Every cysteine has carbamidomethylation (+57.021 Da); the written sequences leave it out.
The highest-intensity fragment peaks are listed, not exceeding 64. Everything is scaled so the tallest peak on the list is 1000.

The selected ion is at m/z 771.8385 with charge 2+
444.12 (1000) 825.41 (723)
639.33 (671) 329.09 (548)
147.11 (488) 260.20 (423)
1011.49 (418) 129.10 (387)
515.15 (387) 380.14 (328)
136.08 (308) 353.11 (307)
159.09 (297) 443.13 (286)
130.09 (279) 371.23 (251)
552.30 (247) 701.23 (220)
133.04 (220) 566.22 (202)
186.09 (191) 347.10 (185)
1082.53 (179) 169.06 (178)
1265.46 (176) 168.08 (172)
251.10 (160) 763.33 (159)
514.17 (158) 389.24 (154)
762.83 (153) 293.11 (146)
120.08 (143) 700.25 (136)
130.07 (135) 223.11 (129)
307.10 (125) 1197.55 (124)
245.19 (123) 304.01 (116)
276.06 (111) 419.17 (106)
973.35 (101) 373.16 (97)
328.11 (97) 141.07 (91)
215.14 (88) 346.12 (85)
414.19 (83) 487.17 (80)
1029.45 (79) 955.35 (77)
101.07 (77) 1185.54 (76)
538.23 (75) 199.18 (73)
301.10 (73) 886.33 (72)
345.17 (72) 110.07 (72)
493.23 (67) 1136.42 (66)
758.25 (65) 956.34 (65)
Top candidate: QGCDAWWSYEIK, 0.99
Mass error: +1.0 ppm
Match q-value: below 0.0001
Taxon: Helicobacter cinaedi
Precursor neutral mass: 1541.662 Da
Order taken from the database: Q1-G2
Peak identities: 101.07 = a1 | 129.10 = y1-H2O | 130.09 = y1-NH3 | 133.04 = imm(C(cam)) | 136.08 = imm(Y) | 147.11 = y1 | 159.09 = imm(W) | 168.08 = b2-H2O | 169.06 = b2-NH3 | 186.09 = b2 | 223.11 = SY-CO internal | 251.10 = SY internal | 260.20 = y2 | 276.06 = CD internal | 293.11 = YE internal | 328.11 = b3-H2O | 329.09 = b3-NH3 | 346.12 = b3 | 347.10 = CDA internal | 371.23 = y3-H2O | 380.14 = SYE internal | 389.24 = y3 | 443.13 = b4-H2O | 444.12 = b4-NH3 | 493.23 = SYEI internal | 514.17 = b5-H2O | 515.15 = b5-NH3 | 552.30 = y4 | 566.22 = WSYE internal | 639.33 = y5 | 700.25 = b6-H2O | 701.23 = b6-NH3 | 762.83 = precursor-H2O++ | 763.33 = precursor-H2O++ 13C | 825.41 = y6 | 886.33 = b7-H2O | 973.35 = b8-H2O | 1011.49 = y7 | 1082.53 = y8 | 1136.42 = b9-H2O | 1197.55 = y9 | 1265.46 = b10-H2O

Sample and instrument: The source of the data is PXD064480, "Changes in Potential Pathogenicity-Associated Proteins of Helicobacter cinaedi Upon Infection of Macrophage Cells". The sample was taken from Helicobacter cinaedi CCUG 18818 = ATCC BAA-847. Bacterial cells lysed in SDS/urea, reduced with DTT, alkylated with iodoacetamide, trypsin digested, StageTip desalted; nanoLC on 50 cm C18 column, Q Exactive HF-X DDA top-15 HCD; Mascot and X! Tandem search. The sample: strain: ATCC BAA-847. Proteolysis: trypsin.